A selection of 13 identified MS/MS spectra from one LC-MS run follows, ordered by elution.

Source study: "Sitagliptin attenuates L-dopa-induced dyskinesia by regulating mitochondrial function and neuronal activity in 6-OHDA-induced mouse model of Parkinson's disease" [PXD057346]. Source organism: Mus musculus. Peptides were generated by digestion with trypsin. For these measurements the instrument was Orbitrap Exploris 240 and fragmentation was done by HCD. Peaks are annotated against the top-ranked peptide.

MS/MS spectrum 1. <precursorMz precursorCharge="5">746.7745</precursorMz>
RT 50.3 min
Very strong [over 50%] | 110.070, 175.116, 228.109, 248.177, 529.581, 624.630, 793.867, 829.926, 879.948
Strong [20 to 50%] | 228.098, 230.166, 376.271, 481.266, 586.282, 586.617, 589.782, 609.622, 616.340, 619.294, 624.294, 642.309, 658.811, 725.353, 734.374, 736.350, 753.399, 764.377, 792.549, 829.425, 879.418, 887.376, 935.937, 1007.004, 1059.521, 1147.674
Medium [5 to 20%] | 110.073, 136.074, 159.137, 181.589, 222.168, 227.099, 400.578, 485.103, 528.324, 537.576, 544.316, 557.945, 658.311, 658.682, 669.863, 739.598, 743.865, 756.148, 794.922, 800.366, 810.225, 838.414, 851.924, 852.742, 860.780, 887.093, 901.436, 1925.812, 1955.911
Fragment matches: y1 (175.116) | y5 (619.294) | y10 (1059.521) | y13 2+ (794.922) | y17 3+ (658.682) | b3 (481.266) | b6 (764.377) | b9 2+ (589.782) | b10 2+ (658.311) | b12 2+ (736.350) | b13 2+ (793.867) | b13 3+ (529.581) | b15 3+ (586.282) | b16 2+ (935.937) | b16 3+ (624.294) | H immonium (110.070) | whole tag (230.166) | b15 3+ isotope (586.617) | b16 3+ isotope (624.630) | b10 2+ isotope (658.811)
Top candidate: [TMT6plex]-HGGPADEERHVGDLGNVTAGK[TMT6plex]DGVANVSIEDR (prob. 0.90)
Bond coverage: 12 of 31

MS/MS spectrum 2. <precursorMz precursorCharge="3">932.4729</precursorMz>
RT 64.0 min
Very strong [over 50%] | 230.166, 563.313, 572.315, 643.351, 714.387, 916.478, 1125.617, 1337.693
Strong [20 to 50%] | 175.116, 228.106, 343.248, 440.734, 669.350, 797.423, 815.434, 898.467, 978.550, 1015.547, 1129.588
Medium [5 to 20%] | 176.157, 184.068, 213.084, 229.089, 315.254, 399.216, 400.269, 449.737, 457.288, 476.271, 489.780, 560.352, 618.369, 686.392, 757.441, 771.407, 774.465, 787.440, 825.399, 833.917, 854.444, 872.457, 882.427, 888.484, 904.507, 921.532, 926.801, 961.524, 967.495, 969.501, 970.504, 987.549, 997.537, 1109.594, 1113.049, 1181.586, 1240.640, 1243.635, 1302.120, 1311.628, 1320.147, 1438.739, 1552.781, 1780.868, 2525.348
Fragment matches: y1 (175.116) | y5 (774.465) | y6 (921.532) | y7 (978.550) | y7 2+ (489.780) | y8 (1125.617) | y8 2+ (563.313) | y9 (1240.640) | y10 (1337.693) | y10 2+ (669.350) | y11 (1438.739) | y12 (1552.781) | y13 2+ (833.917) | y14 (1780.868) | b1 (343.248) | b2 (400.269) | b3 (457.288) | b4 (572.315) | b5 (643.351) | b6 (714.387) | b7 (815.434) | b8 (916.478) | b9 (1015.547) | b10 (1129.588) | b11 (1243.635) | y5-NH3 (757.441) | y6-NH3 (904.507) | y7-NH3 (961.524) | y13-NH3 2+ (825.399) | y14-NH3 2+ (882.427) | b7-H2O (797.423) | b8-H2O (898.467) | b9-H2O (997.537) | a1 (315.254) | a6 (686.392) | a7 (787.440) | a8 (888.484) | a9 (987.549) | precursor-NH3 3+ (926.801) | int(PD) (213.084) | int(NN) (229.089) | whole tag (230.166)
Top candidate: [TMT6plex]-IGGDAATTVNNNTPDFGFGGQK[TMT6plex]R (prob. 0.99)
Bond coverage: 19 of 22

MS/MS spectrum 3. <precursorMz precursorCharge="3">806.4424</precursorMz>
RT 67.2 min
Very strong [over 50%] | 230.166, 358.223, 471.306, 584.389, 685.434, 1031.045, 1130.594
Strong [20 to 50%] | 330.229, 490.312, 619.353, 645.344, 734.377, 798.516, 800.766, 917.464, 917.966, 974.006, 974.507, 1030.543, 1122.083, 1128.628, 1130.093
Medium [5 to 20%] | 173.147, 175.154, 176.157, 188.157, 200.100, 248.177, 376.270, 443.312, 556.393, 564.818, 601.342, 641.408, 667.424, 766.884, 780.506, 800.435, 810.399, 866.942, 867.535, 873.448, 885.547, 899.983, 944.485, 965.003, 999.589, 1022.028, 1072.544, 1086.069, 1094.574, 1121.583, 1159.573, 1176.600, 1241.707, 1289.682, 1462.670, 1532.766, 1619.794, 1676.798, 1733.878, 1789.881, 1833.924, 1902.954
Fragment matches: y1 (376.270) | y2 (490.312) | y3 (619.353) | y4 (734.377) | y8 (1176.600) | y9 (1289.682) | y9 2+ (645.344) | y11 (1532.766) | y11 2+ (766.884) | y12 (1619.794) | y12 2+ (810.399) | y13 2+ (866.942) | y14 (1833.924) | y14 2+ (917.464) | y15 2+ (974.006) | y16 2+ (1030.543) | b1 (358.223) | b2 (471.306) | b3 (584.389) | b4 (685.434) | b5 (798.516) | b6 (885.547) | b7 (999.589) | b8 (1128.628) | b9 (1241.707) | b14 2+ (899.983) | y3-H2O (601.342) | y5-NH3 (873.448) | y6-NH3 (944.485) | y7-NH3 (1072.544) | y8-NH3 (1159.573) | y15-H2O 2+ (965.003) | y16-NH3 2+ (1022.028) | b4-H2O (667.424) | b5-H2O (780.506) | b6-H2O (867.535) | a1 (330.229) | a2 (443.312) | a3 (556.393) | precursor-H2O 3+ (800.435) | precursor-NH3 3+ (800.766) | int(QA) (200.100) | whole tag (230.166) | y14 2+ isotope (917.966) | y15 2+ isotope (974.507) | y16 2+ isotope (1031.045)
Top candidate: [TMT6plex]-QLLTLSNELSQARDENK[TMT6plex] (prob. 0.99)
Bond coverage: 13 of 16

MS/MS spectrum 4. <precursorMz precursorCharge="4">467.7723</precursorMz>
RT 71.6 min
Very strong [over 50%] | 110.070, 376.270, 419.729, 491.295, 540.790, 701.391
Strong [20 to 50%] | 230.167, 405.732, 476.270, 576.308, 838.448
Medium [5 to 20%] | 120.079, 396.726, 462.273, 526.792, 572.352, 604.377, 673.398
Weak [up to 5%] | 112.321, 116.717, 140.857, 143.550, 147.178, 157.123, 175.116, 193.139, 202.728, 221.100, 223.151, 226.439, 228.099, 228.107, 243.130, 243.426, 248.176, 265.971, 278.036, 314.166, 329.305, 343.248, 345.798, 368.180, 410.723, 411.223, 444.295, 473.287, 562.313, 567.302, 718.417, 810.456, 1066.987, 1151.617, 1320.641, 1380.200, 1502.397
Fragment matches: y1 (376.270) | y2 (491.295) | y3 (604.377) | b1 (343.248) | b2 (444.295) | b3 (572.352) | b4 (701.391) | b5 (838.448) | b5 2+ (419.729) | b6 2+ (476.270) | b7 2+ (540.790) | b8 (1151.617) | b8 2+ (576.308) | y2-H2O (473.287) | b5-H2O 2+ (410.723) | b8-H2O 2+ (567.302) | a4 (673.398) | a5 (810.456) | int(IE) (243.130) | int(IEA) (314.166) | H immonium (110.070) | whole tag (230.167)
Top candidate: [TMT6plex]-LTQEHIEALLDK[TMT6plex] (prob. 0.99)
Bond coverage: 11 of 11

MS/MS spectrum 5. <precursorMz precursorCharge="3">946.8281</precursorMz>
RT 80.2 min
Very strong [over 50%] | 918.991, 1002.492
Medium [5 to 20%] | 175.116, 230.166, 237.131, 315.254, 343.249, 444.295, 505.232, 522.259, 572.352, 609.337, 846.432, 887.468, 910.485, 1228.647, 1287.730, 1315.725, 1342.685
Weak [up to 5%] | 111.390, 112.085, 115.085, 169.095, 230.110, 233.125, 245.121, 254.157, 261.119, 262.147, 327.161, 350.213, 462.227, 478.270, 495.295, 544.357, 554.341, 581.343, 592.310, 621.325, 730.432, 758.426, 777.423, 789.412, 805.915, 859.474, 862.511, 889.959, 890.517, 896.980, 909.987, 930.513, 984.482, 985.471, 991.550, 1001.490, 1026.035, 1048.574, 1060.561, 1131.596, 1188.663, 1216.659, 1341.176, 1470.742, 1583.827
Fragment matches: y1 (175.116) | y2 (262.147) | y4 (522.259) | y5 (621.325) | y7 (789.412) | y8 (846.432) | y10 (1060.561) | y11 (1131.596) | y12 (1228.647) | y13 (1342.685) | y14 (1470.742) | y15 (1583.827) | y17 2+ (918.991) | b1 (343.249) | b2 (444.295) | b3 (572.352) | b4 (758.426) | b5 (887.468) | b6 (1002.492) | b11 2+ (805.915) | b13 2+ (889.959) | y2-NH3 (245.121) | y4-NH3 (505.232) | y17-H2O 2+ (909.987) | y17-NH3 2+ (910.485) | b3-H2O (554.341) | b6-H2O (984.482) | b6-NH3 (985.471) | a1 (315.254) | a3 (544.357) | a4 (730.432) | a5 (859.474) | int(PA) (169.095) | int(TQ) (230.110) | int(PY-CO) (233.125) | int(PR) (254.157) | int(PY) (261.119) | int(TGPA) (327.161) | int(PRLQ) (495.295) | int(PRLQN) (609.337) | R-NH3 immonium (112.085) | whole tag (230.166)
Top candidate: [TMT6plex]-ITQWEDPRLQNPAITGPAVPYSR (prob. 0.99)
Bond coverage: 18 of 22

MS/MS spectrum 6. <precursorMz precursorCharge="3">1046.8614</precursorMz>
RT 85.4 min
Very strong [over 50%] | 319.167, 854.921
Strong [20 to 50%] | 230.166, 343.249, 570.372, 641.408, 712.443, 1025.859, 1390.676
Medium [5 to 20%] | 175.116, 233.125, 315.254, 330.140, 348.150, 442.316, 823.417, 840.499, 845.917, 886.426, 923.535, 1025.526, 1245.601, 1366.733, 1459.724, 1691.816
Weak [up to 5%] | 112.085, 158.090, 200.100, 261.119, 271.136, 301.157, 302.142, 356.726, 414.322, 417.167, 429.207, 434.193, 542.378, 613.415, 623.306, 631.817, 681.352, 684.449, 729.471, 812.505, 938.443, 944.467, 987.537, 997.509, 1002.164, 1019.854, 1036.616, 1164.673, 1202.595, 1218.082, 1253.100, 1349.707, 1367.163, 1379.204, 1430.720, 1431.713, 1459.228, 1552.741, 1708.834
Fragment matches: y1 (175.116) | y3 (319.167) | y4 (434.193) | y7 (823.417) | y8 (938.443) | y11 2+ (631.817) | y12 2+ (681.352) | y15 (1708.834) | y15 2+ (854.921) | b1 (343.249) | b2 (442.316) | b3 (570.372) | b4 (641.408) | b5 (712.443) | b6 (840.499) | b7 (987.537) | y1-NH3 (158.090) | y3-H2O (301.157) | y3-NH3 (302.142) | y4-NH3 (417.167) | y11-NH3 (1245.601) | y11-NH3 2+ (623.306) | y13-H2O (1430.720) | y13-NH3 (1431.713) | y15-NH3 (1691.816) | y15-H2O 2+ (845.917) | b7-CH4SO (923.535) | b8-CH4SO (1036.616) | b9-CH4SO (1164.673) | b11-CH4SO (1366.733) | a1 (315.254) | a2 (414.322) | a3 (542.378) | a4 (613.415) | a5 (684.449) | a6 (812.505) | precursor-CH4SO 3+ (1025.526) | int(QA) (200.100) | int(PY-CO) (233.125) | int(PY) (261.119) | int(QAA) (271.136) | int(PYS-H2O) (330.140) | int(PYS) (348.150) | R-NH3 immonium (112.085) | whole tag (230.166) | precursor-CH4SO 3+ isotope (1025.859)
Top candidate: [TMT6plex]-LVQAAQM[Oxidation]LQSDPYSVPARDYLIDGSR (prob. 0.99)
Bond coverage: 15 of 25

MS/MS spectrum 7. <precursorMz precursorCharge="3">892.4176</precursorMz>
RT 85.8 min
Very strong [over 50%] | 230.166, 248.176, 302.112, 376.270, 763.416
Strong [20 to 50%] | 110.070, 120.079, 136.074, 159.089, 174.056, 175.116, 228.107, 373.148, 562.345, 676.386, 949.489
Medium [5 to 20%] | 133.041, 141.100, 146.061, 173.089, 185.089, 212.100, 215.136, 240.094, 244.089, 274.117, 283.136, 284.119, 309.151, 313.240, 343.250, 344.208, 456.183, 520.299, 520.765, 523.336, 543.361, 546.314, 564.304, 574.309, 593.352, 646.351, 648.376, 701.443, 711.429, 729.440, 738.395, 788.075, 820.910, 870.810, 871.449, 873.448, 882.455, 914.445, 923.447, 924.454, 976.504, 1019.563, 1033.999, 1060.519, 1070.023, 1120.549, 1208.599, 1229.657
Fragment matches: y1 (376.270) | y2 (562.345) | y3 (676.386) | y4 (763.416) | y5 (949.489) | y7 (1208.599) | y10 2+ (914.445) | b1 (174.056) | b2 (302.112) | b3 (373.148) | y10-CH4SO 2+ (882.455) | b4-H2O (456.183) | a1 (146.061) | a2 (274.117) | C(cam) immonium (133.041) | W immonium (159.089) | whole tag (230.166)
Top candidate: [Acetyl]-MQATADSTK[TMT6plex]M[Oxidation]DC[Carbamidomethyl]VWSNWK[TMT6plex] (prob. 0.90)
Bond coverage: 10 of 17

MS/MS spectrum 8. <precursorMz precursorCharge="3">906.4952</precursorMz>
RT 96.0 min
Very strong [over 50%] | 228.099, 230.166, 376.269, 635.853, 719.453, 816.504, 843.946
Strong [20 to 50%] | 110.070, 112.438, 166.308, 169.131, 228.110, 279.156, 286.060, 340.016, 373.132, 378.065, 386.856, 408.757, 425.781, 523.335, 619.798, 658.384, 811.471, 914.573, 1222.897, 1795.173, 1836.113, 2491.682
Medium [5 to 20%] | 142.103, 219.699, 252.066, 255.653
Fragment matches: y1 (376.269) | y2 (523.335) | y4 (719.453) | y5 (816.504) | y5 2+ (408.757) | b4 (658.384) | b9 2+ (635.853) | b13 2+ (843.946) | whole tag (230.166)
Top candidate: [TMT6plex]-VSLERLDLDLTSDSQPPVFK[TMT6plex] (prob. 0.90)
Bond coverage: 7 of 19

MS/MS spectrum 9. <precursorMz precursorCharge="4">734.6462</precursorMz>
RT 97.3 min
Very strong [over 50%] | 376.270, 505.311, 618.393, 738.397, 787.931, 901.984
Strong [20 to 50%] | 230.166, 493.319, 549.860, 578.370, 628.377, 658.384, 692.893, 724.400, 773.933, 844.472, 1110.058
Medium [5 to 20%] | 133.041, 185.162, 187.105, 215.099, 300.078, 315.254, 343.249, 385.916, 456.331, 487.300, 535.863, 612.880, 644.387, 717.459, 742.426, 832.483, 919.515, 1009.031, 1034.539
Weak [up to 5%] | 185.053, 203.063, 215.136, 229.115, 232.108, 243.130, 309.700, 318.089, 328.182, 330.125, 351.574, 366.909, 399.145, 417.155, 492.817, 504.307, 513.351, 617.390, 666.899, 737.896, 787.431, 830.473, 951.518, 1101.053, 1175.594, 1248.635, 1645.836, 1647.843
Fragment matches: y1 (376.270) | y2 (505.311) | y3 (618.393) | y3 2+ (309.700) | y4 (717.459) | y5 (832.483) | y6 (919.515) | y7 (1034.539) | y9 (1248.635) | b1 (343.249) | b2 (456.331) | b3 (513.351) | b4 (628.377) | b5 2+ (493.319) | b6 2+ (549.860) | b7 2+ (578.370) | b8 2+ (658.384) | b9 2+ (738.397) | b10 2+ (787.931) | b11 2+ (844.472) | b12 2+ (901.984) | b13 2+ (951.518) | b14 2+ (1009.031) | b16 2+ (1110.058) | y2-H2O (487.300) | b16-H2O 2+ (1101.053) | a1 (315.254) | int(DS-H2O) (185.053) | int(DV-CO) (187.105) | int(DS) (203.063) | int(DV) (215.099) | int(LE-CO) (215.136) | int(ID) (229.115) | int(LE) (243.130) | int(DSD-H2O) (300.078) | int(DSD) (318.089) | int(VID) (328.182) | int(DVD) (330.125) | int(DVDS) (417.155) | C(cam) immonium (133.041) | whole tag (230.166)
Top candidate: [TMT6plex]-ILGDK[TMT6plex]LGC[Carbamidomethyl]C[Carbamidomethyl]VIDVDSDVLEK[TMT6plex] (prob. 0.99)
Bond coverage: 19 of 19

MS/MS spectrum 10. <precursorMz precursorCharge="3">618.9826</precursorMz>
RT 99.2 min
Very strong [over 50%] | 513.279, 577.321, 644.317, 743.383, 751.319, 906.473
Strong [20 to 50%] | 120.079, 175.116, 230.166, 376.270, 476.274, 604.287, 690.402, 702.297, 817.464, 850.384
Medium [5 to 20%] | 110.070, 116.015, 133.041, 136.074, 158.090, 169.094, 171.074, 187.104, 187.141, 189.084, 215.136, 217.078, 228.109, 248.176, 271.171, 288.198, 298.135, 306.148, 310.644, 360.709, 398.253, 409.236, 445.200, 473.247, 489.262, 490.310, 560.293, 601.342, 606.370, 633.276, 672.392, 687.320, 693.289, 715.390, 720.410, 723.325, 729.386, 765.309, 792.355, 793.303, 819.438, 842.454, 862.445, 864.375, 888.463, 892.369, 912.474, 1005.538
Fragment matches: y1 (175.116) | y2 (288.198) | y4 (476.274) | y5 (577.321) | y6 (690.402) | y7 (819.438) | y8 (906.473) | y9 (1005.538) | b2 (489.262) | b3 (604.287) | b4 (751.319) | b5 (850.384) | y1-NH3 (158.090) | y2-NH3 (271.171) | y5-NH3 (560.293) | y6-H2O (672.392) | y8-H2O (888.463) | b4-CH4SO (687.320) | a4 (723.325) | C(cam) immonium (133.041) | whole tag (230.166)
Top candidate: [TMT6plex]-C[Carbamidomethyl]VDM[Oxidation]VVSELTSTIR (prob. 0.99)
Bond coverage: 11 of 13

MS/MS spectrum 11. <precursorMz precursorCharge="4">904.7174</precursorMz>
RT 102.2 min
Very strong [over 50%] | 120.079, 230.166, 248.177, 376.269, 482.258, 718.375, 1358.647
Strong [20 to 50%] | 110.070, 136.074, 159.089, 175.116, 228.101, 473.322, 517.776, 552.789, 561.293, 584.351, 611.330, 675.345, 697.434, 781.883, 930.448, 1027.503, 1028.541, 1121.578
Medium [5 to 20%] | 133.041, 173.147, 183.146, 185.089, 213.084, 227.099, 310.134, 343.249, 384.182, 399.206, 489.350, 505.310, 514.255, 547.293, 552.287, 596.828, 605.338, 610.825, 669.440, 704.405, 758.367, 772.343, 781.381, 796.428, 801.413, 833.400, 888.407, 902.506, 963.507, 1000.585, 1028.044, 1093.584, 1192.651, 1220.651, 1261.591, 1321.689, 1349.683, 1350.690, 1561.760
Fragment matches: y1 (175.116) | y6 (718.375) | y7 (833.400) | y8 (930.448) | y9 (1027.503) | y9 2+ (514.255) | y11 (1261.591) | y12 (1358.647) | y16 2+ (1028.044) | b5 (963.507) | b5 2+ (482.258) | b6 2+ (517.776) | b7 (1121.578) | b7 2+ (561.293) | b8 (1220.651) | b8 2+ (610.825) | b9 (1349.683) | b9 2+ (675.345) | b11 (1561.760) | b11 2+ (781.381) | y3-NH3 (384.182) | b7-H2O 2+ (552.287) | a7 (1093.584) | a8 (1192.651) | a9 (1321.689) | int(PS) (185.089) | int(PD) (213.084) | int(EP) (227.099) | int(PDP) (310.134) | int(PEK[TMT6plex]) (584.351) | int(PEK[TMT6plex]I) (697.434) | int(PDPEK[TMT6plex]) (796.428) | F immonium (120.079) | Y immonium (136.074) | W immonium (159.089) | whole tag (230.166) | b8 2+ isotope (611.330) | b9 isotope (1350.690)
Top candidate: [TMT6plex]-RYLWDASVEPDPEK[TMT6plex]IPSFPPDLGFPER (prob. 0.90)
Bond coverage: 13 of 26

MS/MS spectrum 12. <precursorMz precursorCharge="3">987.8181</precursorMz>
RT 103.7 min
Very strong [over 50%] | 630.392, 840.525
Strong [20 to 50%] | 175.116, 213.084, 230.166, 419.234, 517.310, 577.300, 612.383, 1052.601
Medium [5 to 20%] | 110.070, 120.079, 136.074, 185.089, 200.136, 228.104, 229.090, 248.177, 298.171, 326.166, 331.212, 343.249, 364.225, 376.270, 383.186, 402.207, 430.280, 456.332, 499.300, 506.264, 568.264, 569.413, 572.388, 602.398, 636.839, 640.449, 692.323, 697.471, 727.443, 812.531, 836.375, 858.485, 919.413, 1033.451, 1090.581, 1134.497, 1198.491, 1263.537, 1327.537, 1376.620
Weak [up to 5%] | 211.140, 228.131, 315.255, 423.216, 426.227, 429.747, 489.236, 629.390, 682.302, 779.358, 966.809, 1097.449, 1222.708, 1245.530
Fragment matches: y1 (175.116) | y3 (419.234) | y4 (506.264) | y5 (577.300) | y6 (692.323) | y7 (779.358) | y8 (836.375) | y10 (1097.449) | y11 (1198.491) | y12 (1327.537) | b1 (331.212) | b2 (430.280) | b3 (517.310) | b4 (630.392) | b5 (727.443) | b6 (840.525) | b8 (1052.601) | b10 (1222.708) | y3-NH3 (402.207) | y4-NH3 (489.236) | y9-CH4SO (919.413) | y10-CH4SO (1033.451) | y11-CH4SO (1134.497) | y12-CH4SO (1263.537) | y13-CH4SO (1376.620) | b3-H2O (499.300) | b4-H2O (612.383) | a4 (602.398) | a6 (812.531) | int(SP) (185.089) | int(NL-CO) (200.136) | int(LP) (211.140) | int(PD) (213.084) | int(NL) (228.131) | int(NN) (229.090) | int(SLP) (298.171) | int(LPD) (326.166) | int(PDLG) (383.186) | int(PLPD) (423.216) | int(PDLGAN) (568.264) | F immonium (120.079) | whole tag (230.166)
Top candidate: [TMT6plex]-TVSLPLPDLGANNLETNM[Oxidation]GSDASPFR (prob. 0.99)
Bond coverage: 18 of 25

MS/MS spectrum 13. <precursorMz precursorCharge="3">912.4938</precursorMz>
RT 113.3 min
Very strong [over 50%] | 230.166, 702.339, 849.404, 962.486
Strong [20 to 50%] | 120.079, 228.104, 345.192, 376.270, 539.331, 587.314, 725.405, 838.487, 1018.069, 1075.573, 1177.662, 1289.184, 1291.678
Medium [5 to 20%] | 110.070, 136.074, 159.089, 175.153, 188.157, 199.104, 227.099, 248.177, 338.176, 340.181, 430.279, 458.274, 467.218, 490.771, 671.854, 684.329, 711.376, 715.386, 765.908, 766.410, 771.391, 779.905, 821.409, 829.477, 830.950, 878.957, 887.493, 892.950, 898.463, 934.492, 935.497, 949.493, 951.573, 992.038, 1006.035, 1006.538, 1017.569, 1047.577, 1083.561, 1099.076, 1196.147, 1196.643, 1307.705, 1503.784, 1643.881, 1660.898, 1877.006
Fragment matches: y1 (376.270) | y2 (539.331) | y3 (725.405) | y4 (838.487) | y5 (951.573) | y7 (1177.662) | y11 (1660.898) | y11 2+ (830.950) | y12 2+ (887.493) | y14 2+ (1017.569) | y17 2+ (1196.147) | b1 (345.192) | b2 (458.274) | b3 (587.314) | b4 (702.339) | b5 (849.404) | b6 (962.486) | b7 (1075.573) | b10 2+ (715.386) | b11 2+ (779.905) | b13 2+ (892.950) | b14 2+ (949.493) | b15 2+ (1006.035) | b16 2+ (1099.076) | y11-NH3 (1643.881) | b4-H2O (684.329) | b11-NH3 2+ (771.391) | a2 (430.279) | a5 (821.409) | a6 (934.492) | a7 (1047.577) | int(PT) (199.104) | int(EP) (227.099) | int(PEI) (340.181) | F immonium (120.079) | Y immonium (136.074) | W immonium (159.089) | whole tag (230.166) | a6 isotope (935.497) | b15 2+ isotope (1006.538) | y14 2+ isotope (1018.069) | y17 2+ isotope (1196.643)
Top candidate: [TMT6plex]-DIEDFLLPTREPEILWYK[TMT6plex] (prob. 0.99)
Bond coverage: 14 of 17